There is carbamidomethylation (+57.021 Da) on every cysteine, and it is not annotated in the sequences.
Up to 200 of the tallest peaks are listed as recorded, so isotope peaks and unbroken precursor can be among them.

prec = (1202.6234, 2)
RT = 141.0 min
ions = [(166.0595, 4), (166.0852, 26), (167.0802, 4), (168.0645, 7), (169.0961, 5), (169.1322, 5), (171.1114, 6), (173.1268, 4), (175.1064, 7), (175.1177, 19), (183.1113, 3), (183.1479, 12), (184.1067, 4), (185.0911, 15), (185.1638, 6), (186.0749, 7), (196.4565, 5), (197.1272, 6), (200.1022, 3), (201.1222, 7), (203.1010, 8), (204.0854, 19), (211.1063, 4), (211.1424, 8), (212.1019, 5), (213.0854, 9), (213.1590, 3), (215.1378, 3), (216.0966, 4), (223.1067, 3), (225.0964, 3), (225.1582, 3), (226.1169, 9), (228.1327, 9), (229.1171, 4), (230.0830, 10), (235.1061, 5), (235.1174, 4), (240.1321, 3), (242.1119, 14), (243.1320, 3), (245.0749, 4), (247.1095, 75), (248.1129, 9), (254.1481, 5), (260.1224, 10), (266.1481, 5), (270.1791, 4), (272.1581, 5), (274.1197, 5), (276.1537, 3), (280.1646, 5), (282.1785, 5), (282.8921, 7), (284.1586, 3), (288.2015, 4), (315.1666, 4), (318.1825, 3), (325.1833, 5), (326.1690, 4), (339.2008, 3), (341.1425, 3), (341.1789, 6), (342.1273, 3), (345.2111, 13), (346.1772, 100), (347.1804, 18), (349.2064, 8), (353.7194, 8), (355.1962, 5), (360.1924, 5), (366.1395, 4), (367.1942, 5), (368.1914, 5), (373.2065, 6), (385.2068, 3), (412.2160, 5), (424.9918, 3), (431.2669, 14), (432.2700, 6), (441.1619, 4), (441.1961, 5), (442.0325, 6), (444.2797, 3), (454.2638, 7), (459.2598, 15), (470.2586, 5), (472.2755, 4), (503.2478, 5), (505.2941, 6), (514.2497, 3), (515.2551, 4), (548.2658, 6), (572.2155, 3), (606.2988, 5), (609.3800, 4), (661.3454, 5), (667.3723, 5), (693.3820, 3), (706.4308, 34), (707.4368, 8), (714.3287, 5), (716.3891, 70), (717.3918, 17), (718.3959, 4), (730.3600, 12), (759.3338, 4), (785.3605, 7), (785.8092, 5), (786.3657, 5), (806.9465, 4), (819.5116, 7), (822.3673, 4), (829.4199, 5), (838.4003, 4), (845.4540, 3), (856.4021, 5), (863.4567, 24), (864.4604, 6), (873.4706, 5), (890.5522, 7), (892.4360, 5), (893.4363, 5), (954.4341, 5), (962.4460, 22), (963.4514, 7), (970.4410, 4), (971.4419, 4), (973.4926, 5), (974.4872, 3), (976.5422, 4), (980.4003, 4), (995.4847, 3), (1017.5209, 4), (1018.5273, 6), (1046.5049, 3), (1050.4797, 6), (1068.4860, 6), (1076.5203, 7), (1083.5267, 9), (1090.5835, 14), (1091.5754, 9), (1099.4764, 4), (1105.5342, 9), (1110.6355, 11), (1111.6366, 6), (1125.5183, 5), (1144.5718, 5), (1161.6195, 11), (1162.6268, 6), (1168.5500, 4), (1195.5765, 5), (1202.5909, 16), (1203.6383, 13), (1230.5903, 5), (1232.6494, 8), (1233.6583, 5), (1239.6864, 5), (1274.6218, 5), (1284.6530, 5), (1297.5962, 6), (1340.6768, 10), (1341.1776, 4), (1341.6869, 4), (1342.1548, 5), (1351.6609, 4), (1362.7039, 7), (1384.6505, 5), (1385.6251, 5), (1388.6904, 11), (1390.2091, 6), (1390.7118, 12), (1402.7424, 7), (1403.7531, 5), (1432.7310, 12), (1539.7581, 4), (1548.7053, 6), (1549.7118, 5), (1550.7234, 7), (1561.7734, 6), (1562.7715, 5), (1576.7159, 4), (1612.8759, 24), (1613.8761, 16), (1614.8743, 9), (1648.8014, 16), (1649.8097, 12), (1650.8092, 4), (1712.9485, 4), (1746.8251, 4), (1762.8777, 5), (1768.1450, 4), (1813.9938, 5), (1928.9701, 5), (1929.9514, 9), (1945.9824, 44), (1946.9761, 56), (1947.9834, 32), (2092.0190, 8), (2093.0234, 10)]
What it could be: {"VM(ox)VIPSLSEAEAANLFPNGVTTK": "99%"}
PTMs: oxidation on M2
Chemical formula: C106H174N26O35S
Theoretical neutral mass: 2403.2356 Da
Precursor error: -1.4 ppm
Bonds covered: 14 of 22
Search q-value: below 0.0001
Source protein: Peroxiredoxin-6 (prdx6, A0A671V7L5)
Residues: 185-207
Protein's organism: Sparus aurata
Precursor neutral mass: 2403.232 Da
Fragment assignments: 349.2064 y3 | 505.2941 y5 | 716.3891 y7 | 863.4567 y8 | 976.5422 y9 | 1090.5835 y10 | 1161.6195 y11 | 1232.6494 y12 | 1432.7310 y14 | 1561.7734 y15 | 1648.8014 y16 | 1945.9824 y19 | 973.4926 y19^2 | 247.1095 b2 | 346.1772 b3 | 459.2598 b4 | 845.4540 y8-18 | 1144.5718 y22-17^2 | 183.1113 b2-64 | 282.1785 b3-64 | 318.1825 a3 | 431.2669 a4 | 360.1924 internal M(ox)VI | 368.1914 internal PNGV | 385.2068 internal PSLS | 514.2497 internal PSLSE | 248.1129 b2 iso1 | 347.1804 b3 iso1 | 432.2700 a4 iso1 | 717.3918 y7 iso1 | 718.3959 y7 iso2 | 864.4604 y8 iso1 | 1162.6268 y11 iso1 | 1233.6583 y12 iso1 | 1562.7715 y15 iso1 | 1649.8097 y16 iso1 | 1650.8092 y16 iso2 | 1946.9761 y19 iso1 | 1947.9834 y19 iso2

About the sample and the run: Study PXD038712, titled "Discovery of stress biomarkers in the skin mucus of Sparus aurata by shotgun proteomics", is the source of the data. The analysed material came from Sparus aurata. Sample conditions: material: skin mucus; treatment: hypoxia. The digestion used trypsin. These spectra were measured on Q Exactive.